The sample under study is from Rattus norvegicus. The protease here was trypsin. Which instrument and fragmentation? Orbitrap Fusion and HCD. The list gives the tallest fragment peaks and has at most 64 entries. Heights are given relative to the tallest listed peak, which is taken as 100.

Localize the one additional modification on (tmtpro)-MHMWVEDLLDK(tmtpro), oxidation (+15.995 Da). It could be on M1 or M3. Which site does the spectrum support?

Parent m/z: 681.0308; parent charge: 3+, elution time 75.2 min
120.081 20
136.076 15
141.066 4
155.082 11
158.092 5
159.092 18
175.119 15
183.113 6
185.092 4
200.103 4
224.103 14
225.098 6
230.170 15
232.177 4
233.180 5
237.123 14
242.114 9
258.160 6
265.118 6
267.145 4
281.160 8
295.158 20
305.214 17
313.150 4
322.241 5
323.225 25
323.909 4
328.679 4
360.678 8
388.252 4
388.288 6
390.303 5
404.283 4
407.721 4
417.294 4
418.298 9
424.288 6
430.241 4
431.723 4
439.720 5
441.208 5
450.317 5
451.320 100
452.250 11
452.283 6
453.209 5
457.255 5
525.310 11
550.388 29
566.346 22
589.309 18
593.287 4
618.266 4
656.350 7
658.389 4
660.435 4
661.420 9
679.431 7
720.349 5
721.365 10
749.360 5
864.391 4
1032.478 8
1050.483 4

The modification is on M1: (tmtpro)-M(ox)HMWVEDLLDK(tmtpro). Fits M1, not M3: b2++ at 295.158, b1+ at 452.250 and b2+ at 589.309.

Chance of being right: 95%
Peak identities: 451.320 y1+, 566.346 y2+, 679.431 y3+, 452.250 b1+, 589.309 b2+, 295.158 b2++, 720.349 b3+, 360.678 b3++, 661.420 y3-H2O+, 388.252 y4-NH3++, 525.310 b2-CH4SO+, 656.350 b3-CH4SO+, 159.092 immonium W, 305.214 intact tag